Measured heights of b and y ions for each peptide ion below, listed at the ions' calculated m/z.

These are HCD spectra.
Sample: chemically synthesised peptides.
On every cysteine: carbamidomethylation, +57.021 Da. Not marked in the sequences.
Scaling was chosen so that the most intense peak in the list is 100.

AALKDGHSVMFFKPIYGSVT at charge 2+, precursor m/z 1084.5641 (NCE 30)
110.071 29 immonium H
143.081 14 b2
219.134 25 y2
256.166 14 b3
499.287 56 b5
526.251 34 y5
556.309 30 b6
693.368 82 b7
736.388 100 y7
765.400 17 b14^2
780.400 57 b8
864.483 50 y8
879.468 62 b9
975.501 20 b18^2
1010.509 78 b10
1157.577 72 b11
1289.660 19 y11
1304.646 84 b12
1432.741 69 b13

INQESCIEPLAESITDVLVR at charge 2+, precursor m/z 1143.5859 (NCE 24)
175.119 11 y1
228.134 2 b2
274.187 5 y2
356.193 6 b3
387.271 12 y3
485.235 14 b4
486.340 6 y4
572.267 4 b5
601.367 5 y5
702.414 13 y6
732.298 10 b6
815.499 4 y7
845.382 18 b7
902.531 13 y8
974.425 31 b8
1030.022 11 y18^2
1031.573 14 y9
1087.044 2 y19^2
1102.610 15 y10
1184.562 6 b10
1215.694 2 y11
1255.599 6 b11
1312.747 100 y12
1384.641 5 b12
1441.790 51 y13
1554.874 11 y14
1714.904 7 y15
1801.936 10 y16

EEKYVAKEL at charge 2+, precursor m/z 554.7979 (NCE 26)
132.102 14 y1
259.092 20 b2
261.145 30 y2
387.187 11 b3
389.239 37 y3
424.729 8 b7^2
425.755 62 y7^2
460.277 56 y4
489.251 100 b8^2
490.277 50 y8^2
550.251 24 b4
559.345 45 y5
649.319 26 b5
720.356 28 b6
722.408 76 y6
848.451 46 b7
850.503 39 y7
977.494 11 b8

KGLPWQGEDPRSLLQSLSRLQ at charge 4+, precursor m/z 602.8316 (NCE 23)
147.076 7 y1
186.124 1 b2
252.150 1 y4^2
260.160 4 y2
291.674 9 b5^2
299.208 10 b3
308.692 11 y5^2
352.208 11 y6^2
355.703 13 b6^2
384.214 4 b7^2
396.261 4 b4
416.238 13 y7^2
448.735 4 b8^2
466.612 4 y12^3
472.780 1 y8^2
488.925 3 b13^3
503.294 100 y4
506.248 4 b9^2
526.619 6 b14^3
569.306 12 b15^3
582.340 12 b5
598.316 94 b16^3
609.662 1 y16^3
616.378 30 y5
636.011 1 b17^3
665.022 1 b18^3
676.341 3 b12^2
699.415 15 y12^2
703.410 77 y6
704.039 2 y18^3
710.398 6 b6
717.055 5 b19^3
732.883 48 b13^2
754.750 5 b20^3
756.928 4 y13^2
767.420 3 b7
789.425 97 b14^2
821.450 3 y14^2
831.468 8 y7
849.960 21 y15^2
853.455 37 b15^2
896.462 1 b8
896.971 35 b16^2
913.990 1 y16^2
953.513 1 b17^2
1011.489 20 b9

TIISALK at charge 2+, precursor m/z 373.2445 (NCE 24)
147.113 10 y1
215.139 28 b2
260.197 6 y2
266.179 1 y5^2
322.721 2 y6^2
331.234 4 y3
418.266 15 y4
531.350 100 y5
644.434 6 y6

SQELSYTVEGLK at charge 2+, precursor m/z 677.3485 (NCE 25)
147.113 4 y1
216.098 85 b2
260.197 1 y2
317.218 9 y3
345.140 60 b3
405.224 1 y7^2
446.261 9 y4
448.740 1 y8^2
458.225 16 b4
505.282 1 y9^2
545.257 5 b5
545.329 6 y5
569.803 1 y10^2
633.832 3 y11^2
646.377 21 y6
708.320 1 b6
809.440 35 y7
896.472 94 y8
908.436 1 b8
1009.556 61 y9
1037.479 1 b9
1138.599 100 y10
1207.584 1 b11